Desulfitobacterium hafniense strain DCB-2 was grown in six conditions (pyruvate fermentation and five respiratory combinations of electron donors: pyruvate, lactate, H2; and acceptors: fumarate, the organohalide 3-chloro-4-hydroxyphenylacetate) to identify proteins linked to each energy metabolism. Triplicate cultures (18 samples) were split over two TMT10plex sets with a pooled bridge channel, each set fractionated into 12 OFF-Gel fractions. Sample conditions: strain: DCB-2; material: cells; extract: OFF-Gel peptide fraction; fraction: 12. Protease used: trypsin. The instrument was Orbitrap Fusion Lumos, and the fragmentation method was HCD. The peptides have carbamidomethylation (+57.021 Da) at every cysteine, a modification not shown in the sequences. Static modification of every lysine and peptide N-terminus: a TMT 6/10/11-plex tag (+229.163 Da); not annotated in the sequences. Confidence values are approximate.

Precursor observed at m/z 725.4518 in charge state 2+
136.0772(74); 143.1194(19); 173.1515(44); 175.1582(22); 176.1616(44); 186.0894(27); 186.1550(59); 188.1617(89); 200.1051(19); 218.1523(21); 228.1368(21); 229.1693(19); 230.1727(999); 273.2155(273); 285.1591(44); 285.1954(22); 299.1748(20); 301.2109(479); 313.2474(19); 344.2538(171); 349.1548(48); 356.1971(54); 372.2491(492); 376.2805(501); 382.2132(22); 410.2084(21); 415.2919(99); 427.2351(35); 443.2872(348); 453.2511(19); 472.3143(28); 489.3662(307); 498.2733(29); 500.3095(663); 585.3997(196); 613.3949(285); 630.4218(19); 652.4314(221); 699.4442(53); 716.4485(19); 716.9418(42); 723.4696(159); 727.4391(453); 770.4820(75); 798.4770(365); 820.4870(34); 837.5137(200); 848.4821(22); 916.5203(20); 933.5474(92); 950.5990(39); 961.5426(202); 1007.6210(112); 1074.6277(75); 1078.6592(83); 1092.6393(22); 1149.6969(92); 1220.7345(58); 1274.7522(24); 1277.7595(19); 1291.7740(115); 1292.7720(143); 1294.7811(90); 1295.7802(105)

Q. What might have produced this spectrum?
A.
  AAAGINAYLK, probability 99%

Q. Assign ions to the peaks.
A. 376.2805 is y1, 489.3662 is y2, 652.4314 is y3, 723.4696 is y4, 837.5137 is y5, 950.5990 is y6, 1007.6210 is y7, 1078.6592 is y8, 1149.6969 is y9, 301.2109 is b1, 372.2491 is b2, 443.2872 is b3, 500.3095 is b4, 613.3949 is b5, 727.4391 is b6, 798.4770 is b7, 961.5426 is b8, 1074.6277 is b9, 820.4870 is y5-NH3, 273.2155 is a1, 344.2538 is a2, 415.2919 is a3, 472.3143 is a4, 585.3997 is a5, 699.4442 is a6, 770.4820 is a7, 933.5474 is a8, 716.4485 is p-H2O++, 716.9418 is p-NH3++, 186.0894 is int. NA, 200.1051 is int. AAG, 228.1368 is int. IN, 285.1591 is int. GIN, 299.1748 is int. INA, 349.1548 is int. NAY, 356.1971 is int. AGIN, 136.0772 is Imm-Y, 230.1727 is cleaved tag

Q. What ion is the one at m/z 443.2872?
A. The ion b3 accounts for m/z 443.2872: the first 3 residues (AAA), charge 1+.

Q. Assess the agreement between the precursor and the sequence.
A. The theoretical m/z is 725.4451, which gives an error of +9.2 ppm.